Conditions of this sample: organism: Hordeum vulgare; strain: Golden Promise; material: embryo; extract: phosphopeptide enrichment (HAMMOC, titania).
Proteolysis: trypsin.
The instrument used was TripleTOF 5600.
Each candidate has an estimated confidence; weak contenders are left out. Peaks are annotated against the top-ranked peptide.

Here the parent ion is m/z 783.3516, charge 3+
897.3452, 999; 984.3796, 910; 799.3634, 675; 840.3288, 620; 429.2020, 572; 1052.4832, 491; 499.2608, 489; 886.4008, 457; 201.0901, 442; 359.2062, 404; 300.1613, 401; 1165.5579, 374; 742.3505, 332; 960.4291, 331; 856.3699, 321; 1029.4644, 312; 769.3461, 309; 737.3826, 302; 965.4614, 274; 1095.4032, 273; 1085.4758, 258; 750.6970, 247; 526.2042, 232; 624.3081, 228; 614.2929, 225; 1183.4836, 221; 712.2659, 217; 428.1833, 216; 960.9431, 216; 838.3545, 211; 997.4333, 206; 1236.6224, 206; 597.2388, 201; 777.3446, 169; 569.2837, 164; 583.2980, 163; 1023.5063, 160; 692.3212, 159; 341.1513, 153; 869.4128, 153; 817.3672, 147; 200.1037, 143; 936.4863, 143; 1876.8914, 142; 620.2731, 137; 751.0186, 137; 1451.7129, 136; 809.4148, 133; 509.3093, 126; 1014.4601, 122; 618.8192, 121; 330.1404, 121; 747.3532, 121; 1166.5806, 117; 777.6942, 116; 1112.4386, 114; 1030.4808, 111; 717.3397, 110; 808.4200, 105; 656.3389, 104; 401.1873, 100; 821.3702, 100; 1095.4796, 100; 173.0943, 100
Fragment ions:
- 173.0943: a2
- 200.1037: int. AQ
- 201.0901: b2
- 300.1613: b3
- 330.1404: int. QSGG
- 359.2062: y3
- 429.2020: b4
- 499.2608: y5-H3PO4
- 509.3093: int. PVIAQ
- 526.2042: y4
- 597.2388: y5
- 614.2929: y6-H3PO4
- 712.2659: y6
- 742.3505: y8-H3PO4
- 750.6970: precursor-H3PO4(3+)
- 769.3461: b7
- 777.3446: precursor-H2O(3+)
- 799.3634: y9-H3PO4
- 838.3545: b8-H2O
- 840.3288: y8
- 856.3699: b8
- 886.4008: y10-H3PO4
- 897.3452: y9
- 960.4291: y19(2+)
- 984.3796: y10
- 1014.4601: y11-H3PO4
- 1052.4832: b10
- 1085.4758: y12-H3PO4
- 1095.4032: y11-NH3
- 1112.4386: y11
- 1165.5579: b11
- 1183.4836: y12
- 1236.6224: b12
- 1451.7129: b14
Best candidate: AEVEPDQSPVIAQSGGADAS[Phospho]PSR
Confidence: 98%
PTMs: phosphorylation on S20 | Calculated monoisotopic mass: 2347.0329 Da | Intensity explained: 71% | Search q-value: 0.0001 | Observed mass: 2347.033 Da | Stretches of unproven order: A1-E2, P5-Q7, P9-V10, G16-A17, P21-R23